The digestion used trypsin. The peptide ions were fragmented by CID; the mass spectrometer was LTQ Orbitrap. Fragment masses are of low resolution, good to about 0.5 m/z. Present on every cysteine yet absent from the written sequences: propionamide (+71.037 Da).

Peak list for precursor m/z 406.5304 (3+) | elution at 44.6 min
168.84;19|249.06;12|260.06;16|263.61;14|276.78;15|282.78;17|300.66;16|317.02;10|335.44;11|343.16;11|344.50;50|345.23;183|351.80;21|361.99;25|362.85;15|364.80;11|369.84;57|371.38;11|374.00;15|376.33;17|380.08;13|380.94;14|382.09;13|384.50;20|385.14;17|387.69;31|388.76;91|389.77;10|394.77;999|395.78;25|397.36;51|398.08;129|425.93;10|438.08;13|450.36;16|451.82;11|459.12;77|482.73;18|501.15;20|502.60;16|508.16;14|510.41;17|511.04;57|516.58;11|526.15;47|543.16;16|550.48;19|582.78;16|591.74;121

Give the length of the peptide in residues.
Number of residues: 10.

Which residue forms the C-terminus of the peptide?
It is lysine (K).

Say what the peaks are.
y4 = 526.15, y5++ +Y = 345.23, y7++ +DL = 459.12, b4-H2O = 398.08

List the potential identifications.
EGNDLYHELK (99%)

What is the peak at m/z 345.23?
The peak at m/z 345.23 comes from y5++, that is, the last 5 residues (YHELK), charge 2+.

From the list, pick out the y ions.
y4, y5 and y7.